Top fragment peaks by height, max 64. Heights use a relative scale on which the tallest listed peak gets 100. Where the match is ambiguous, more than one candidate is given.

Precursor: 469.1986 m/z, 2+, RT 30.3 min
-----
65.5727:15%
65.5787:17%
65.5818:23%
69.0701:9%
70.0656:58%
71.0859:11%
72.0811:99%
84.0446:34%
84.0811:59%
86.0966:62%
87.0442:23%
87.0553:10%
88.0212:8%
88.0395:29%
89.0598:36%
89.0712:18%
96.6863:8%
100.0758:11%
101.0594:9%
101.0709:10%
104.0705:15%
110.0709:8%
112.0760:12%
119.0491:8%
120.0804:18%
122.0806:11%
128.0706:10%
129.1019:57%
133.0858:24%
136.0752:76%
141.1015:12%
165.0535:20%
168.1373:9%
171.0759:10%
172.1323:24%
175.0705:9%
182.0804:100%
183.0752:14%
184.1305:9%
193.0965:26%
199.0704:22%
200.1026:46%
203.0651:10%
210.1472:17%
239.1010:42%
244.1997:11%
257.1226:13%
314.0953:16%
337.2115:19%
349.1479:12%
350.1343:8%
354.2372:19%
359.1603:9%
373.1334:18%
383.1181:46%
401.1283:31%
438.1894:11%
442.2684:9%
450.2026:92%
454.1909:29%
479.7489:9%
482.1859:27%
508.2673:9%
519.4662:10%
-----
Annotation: 182.0804 y1 | 72.0811 imm V | 136.0752 imm Y | 383.1181 b4-18 | 239.1010 y2 | 84.0446 a1 | 401.1283 b4 | 88.0395 imm D | 482.1859 b5-18 | 199.0704 b2 | 373.1334 a4 | 314.0953 b3 | 257.1226 internal AQG | 349.1479 y3-18 | 101.0709 imm Q | 171.0759 a2 | 350.1343 y3-17
Rank 1: [-17.0265]-QSDSVAQGY [0.99]
Backbone bonds with an ion: 5 of 8
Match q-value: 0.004
Protein's organism: Homo sapiens
Measured neutral mass: 936.383 Da
Residues whose order the peaks leave open: Q1-S2, V5-Q7

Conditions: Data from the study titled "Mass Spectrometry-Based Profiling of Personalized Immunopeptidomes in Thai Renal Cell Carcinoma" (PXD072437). The material is from Homo sapiens. Immunopeptidomes of renal cell carcinoma tumours from 13 patients were profiled to find tumour-specific HLA class I ligands and neoantigens. Patient exome sequencing gave personalised protein databases. Peptides were identified by database search and de novo sequencing, and each tumour's peptides were fractionated and run as a fraction series. Conditions of this sample: material: kidney tumour tissue; clinical group: renal cell carcinoma; extract: HLA class I immunopeptides (W6/32 immunoprecipitation); fraction: 11. Sample preparation did not include digestion with a protease. The spectra were recorded on Q Exactive HF.